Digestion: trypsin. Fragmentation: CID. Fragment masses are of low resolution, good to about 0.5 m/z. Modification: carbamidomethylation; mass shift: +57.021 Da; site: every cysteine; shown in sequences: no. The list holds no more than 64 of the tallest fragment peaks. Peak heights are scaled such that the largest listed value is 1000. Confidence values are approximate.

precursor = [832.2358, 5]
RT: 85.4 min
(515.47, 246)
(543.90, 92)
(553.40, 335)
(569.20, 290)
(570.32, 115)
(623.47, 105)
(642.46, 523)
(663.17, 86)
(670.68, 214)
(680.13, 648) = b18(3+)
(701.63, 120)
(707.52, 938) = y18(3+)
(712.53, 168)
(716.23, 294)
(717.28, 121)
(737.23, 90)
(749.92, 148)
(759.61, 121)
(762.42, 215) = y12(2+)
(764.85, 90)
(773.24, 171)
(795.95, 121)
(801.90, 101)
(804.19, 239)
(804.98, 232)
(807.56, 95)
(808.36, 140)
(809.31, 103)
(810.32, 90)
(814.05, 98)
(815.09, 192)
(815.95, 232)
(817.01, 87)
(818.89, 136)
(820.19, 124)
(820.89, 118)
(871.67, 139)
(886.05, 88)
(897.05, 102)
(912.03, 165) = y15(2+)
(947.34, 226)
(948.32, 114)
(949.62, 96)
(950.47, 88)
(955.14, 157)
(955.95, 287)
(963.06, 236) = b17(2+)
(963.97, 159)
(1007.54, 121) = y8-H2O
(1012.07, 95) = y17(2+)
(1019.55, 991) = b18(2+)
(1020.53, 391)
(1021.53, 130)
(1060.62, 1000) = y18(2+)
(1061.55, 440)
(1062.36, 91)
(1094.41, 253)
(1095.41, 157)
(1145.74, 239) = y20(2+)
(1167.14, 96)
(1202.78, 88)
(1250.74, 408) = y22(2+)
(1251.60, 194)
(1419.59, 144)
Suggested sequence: RYRGEEEPFHSVGLPIGLPLSSVIPYTHFDVQFLEK (confidence 90%)
Modifications: none; Theoretical neutral mass: 4156.1422 Da; Bond coverage: 7 of 35; Stretches of unproven order: R1-L14, P15-I16, L20-S21, S22-I24, P25-K36